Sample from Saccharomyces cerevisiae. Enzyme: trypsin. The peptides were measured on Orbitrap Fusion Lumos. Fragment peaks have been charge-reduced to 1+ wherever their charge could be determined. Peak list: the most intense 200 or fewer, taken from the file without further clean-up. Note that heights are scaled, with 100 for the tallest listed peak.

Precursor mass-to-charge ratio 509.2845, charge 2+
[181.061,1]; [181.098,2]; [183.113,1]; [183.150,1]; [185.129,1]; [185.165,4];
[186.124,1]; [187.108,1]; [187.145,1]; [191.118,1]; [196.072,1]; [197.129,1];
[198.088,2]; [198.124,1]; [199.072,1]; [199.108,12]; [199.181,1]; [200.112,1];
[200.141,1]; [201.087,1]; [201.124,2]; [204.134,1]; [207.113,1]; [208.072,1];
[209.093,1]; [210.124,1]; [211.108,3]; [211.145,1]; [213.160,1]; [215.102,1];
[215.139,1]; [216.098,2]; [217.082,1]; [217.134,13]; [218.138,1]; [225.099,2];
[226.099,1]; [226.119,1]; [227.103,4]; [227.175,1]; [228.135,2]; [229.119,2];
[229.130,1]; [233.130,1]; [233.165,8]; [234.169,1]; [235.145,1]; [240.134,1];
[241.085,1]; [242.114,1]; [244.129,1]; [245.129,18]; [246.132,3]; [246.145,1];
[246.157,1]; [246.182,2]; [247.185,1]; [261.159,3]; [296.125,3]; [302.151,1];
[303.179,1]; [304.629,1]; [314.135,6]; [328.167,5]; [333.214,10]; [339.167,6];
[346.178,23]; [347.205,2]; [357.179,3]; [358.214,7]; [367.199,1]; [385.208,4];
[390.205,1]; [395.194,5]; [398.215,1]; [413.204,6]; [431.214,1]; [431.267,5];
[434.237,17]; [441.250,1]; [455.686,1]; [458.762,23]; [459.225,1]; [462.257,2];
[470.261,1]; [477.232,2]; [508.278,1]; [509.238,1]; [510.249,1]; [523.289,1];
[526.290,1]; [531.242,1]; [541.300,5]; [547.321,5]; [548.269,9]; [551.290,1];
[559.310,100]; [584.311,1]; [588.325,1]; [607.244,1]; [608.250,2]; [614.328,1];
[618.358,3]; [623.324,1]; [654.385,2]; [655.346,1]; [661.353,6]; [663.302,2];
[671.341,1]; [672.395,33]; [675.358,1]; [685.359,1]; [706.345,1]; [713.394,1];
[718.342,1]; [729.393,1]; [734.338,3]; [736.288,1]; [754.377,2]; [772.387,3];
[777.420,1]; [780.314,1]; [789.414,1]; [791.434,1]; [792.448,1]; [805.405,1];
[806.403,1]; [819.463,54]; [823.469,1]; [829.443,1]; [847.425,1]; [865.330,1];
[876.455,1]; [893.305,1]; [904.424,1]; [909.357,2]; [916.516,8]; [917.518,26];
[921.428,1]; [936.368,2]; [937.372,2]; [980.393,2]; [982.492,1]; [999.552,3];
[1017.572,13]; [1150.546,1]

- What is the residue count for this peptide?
  Its length is 9 residues.

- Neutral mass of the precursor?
  First m/z − 1.00728, then × 2: 1016.554 Da.

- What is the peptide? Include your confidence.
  {"TPFIPESVK": "confident"}

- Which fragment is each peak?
  m/z 181.098: b2-H2O
m/z 183.150: internal IP-CO
m/z 187.108: internal SV
m/z 199.072: internal ES-H2O
m/z 199.108: b2
m/z 200.112: b2 13C
m/z 209.093: internal PE-H2O
m/z 211.145: internal IP
m/z 217.082: internal ES
m/z 217.134: internal PF-CO
m/z 218.138: internal PF-CO 13C
m/z 227.103: internal PE
m/z 233.165: internal FI-CO
m/z 234.169: internal FI-CO 13C
m/z 245.129: internal PF
m/z 246.132: internal PF 13C
m/z 246.182: y2
m/z 247.185: y2 13C
m/z 261.159: internal FI
m/z 296.125: internal PES-H2O
m/z 314.135: internal PES
m/z 328.167: b3-H2O
m/z 333.214: y3
m/z 346.178: b3
m/z 358.214: internal PFI
m/z 413.204: internal PESV
m/z 441.250: b4-H2O
m/z 458.762: y8++
m/z 462.257: y4
m/z 541.300: y5-H2O
m/z 559.310: y5
m/z 584.311: internal PFIPE
m/z 654.385: y6-H2O
m/z 671.341: internal PFIPES
m/z 672.395: y6
m/z 685.359: b6
m/z 754.377: b7-H2O
m/z 772.387: b7
m/z 819.463: y7
m/z 916.516: y8
m/z 1017.572: precursor

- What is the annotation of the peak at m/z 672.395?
  m/z: 672.395 | Ion: y6 | Description: the last 6 residues (IPESVK), charge 1+

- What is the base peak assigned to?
  Ion: y5. m/z: 559.310. Corresponds to the last 5 residues (PESVK), charge 1+.

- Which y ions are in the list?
  y2, y3, y4, y5, y6, y7 and y8.